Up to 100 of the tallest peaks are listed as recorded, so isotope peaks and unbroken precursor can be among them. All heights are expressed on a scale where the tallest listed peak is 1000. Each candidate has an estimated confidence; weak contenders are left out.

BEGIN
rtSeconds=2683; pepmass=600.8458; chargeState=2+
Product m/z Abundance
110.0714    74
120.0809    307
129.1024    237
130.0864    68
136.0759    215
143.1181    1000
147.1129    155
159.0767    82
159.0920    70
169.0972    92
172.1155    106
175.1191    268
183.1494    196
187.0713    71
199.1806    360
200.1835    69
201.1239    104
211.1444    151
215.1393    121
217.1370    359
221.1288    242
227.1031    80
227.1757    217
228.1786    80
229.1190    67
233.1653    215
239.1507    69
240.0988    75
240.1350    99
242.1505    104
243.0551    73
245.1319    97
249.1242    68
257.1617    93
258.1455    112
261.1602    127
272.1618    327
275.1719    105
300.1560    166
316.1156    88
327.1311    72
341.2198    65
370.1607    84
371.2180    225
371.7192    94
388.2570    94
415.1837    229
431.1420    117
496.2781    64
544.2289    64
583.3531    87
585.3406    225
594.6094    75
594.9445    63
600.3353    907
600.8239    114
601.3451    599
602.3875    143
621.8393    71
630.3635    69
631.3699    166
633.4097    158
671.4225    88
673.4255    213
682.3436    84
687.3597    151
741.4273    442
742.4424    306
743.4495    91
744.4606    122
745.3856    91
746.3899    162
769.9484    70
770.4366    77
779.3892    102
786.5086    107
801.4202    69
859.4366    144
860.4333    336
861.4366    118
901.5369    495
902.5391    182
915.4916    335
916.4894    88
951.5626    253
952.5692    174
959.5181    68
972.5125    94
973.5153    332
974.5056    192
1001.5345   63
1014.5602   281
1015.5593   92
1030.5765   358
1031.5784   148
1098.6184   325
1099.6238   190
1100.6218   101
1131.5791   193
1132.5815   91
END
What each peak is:
ion	m/z
y1 +K	147.1129
y2 +Q	275.1719
y3 +I	388.2570
y6 +ATL	673.4255
y7 +L	786.5086
y8 +D	901.5369
y9 +E	1030.5765
b2 +[Carbamidomethyl]-LE	300.1560
b3 +D	415.1837
y1-H2O	129.1024
y1-NH3	130.0864
y2-H2O	257.1617
y2-NH3	258.1455
b6-H2O	682.3436
a1	143.1181
a2	272.1618
y8 iso1	902.5391
y9 iso1	1031.5784
First choice: [Carbamidomethyl]-LEDLATLIQK (moderate); else LE[Carbamidomethyl]DLATLIQK (very low)
The doubt is over which residue is modified.

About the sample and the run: Species sampled: Homo sapiens. Sample details: strain: HEK-293T; material: cells; genotype: Flag-CDK4 overexpression; treatment: anti-Flag immunoprecipitation; time: 48 h after transfection; extract: Flag M2-agarose pull-down, SDS-PAGE. Proteins were proteolysed with trypsin. Data were collected with HCD fragmentation on Orbitrap Fusion Lumos.